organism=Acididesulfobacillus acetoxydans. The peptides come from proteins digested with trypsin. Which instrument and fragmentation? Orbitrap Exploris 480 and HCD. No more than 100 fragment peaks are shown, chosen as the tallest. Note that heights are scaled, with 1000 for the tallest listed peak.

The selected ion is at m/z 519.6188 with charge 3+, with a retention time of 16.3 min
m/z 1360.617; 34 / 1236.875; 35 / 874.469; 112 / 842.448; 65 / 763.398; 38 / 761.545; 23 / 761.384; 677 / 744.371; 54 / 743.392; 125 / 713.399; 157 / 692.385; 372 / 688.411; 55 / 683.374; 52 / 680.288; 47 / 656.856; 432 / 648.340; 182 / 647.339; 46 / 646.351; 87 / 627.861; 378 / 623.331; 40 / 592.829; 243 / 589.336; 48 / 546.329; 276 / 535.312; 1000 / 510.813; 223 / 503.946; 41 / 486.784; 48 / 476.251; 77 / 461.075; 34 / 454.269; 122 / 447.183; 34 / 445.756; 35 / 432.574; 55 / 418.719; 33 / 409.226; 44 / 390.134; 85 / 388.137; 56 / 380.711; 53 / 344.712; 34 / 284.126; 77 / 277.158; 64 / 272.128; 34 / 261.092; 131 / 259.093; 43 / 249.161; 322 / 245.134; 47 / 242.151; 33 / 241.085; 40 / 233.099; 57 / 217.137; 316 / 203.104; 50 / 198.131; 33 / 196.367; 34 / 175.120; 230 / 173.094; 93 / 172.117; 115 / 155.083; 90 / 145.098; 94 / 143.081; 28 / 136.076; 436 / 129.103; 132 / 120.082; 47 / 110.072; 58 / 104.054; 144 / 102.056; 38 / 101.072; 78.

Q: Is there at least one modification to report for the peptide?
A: None to report.

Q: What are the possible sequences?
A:
1. MLQDPIVTQRAER (confidence 0.90)

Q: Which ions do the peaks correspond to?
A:
m/z 101.072: imm. Q
m/z 102.056: imm. E
m/z 104.054: imm. M
m/z 175.120: y1
m/z 217.137: a2
m/z 245.134: b2
m/z 380.711: y6++
m/z 486.784: y8++
m/z 535.312: y9++
m/z 592.829: y10++
m/z 648.340: y11-NH3++
m/z 656.856: y11++
m/z 713.399: y12++
m/z 743.392: y6-NH3
m/z 842.448: y7-NH3

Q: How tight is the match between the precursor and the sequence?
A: The calculated m/z comes out at 519.6120, for an error of +13.2 ppm.